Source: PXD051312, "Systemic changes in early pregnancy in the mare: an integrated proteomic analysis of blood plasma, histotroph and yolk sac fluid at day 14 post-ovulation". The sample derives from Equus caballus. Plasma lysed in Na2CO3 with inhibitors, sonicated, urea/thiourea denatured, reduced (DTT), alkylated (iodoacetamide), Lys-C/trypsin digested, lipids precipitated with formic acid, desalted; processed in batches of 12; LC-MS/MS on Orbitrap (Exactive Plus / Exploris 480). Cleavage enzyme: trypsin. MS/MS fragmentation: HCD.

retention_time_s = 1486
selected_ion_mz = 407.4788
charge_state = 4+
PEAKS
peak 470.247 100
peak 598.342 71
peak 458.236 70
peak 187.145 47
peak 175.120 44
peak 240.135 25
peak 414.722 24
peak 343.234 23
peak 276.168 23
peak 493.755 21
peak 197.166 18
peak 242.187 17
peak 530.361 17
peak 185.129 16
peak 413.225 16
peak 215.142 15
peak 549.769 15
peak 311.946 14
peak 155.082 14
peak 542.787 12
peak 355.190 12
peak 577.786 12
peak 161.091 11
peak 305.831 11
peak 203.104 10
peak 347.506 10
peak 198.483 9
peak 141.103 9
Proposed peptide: KITIGQASTEKGHTR
Probability correct: 99%
Modifications: none; Formula: C68H119N23O23; Precursor mass error: +0.7 ppm; Explained intensity: 74%; From protein: C-1-tetrahydrofolate synthase, cytoplasmic (MTHFD1, A0A9L0SVF2); Location: 543-557; Protein's organism: Equus caballus; Precursor neutral mass: 1625.886 Da; Residues whose order the peaks leave open: K1-I2, I4-Q6, T9-E10
Fragment assignments: 175.120 is y1 | 276.168 is y2 | 413.225 is y3 | 470.247 is y4 | 598.342 is y5 | 414.722 is y7 2+ | 458.236 is y8 2+ | 305.831 is y8 3+ | 493.755 is y9 2+ | 242.187 is b2 | 343.234 is b3 | 355.190 is y6-H2O 2+ | 577.786 is y11-NH3 2+ | 187.145 is int(IT-CO) | 215.142 is int(IT)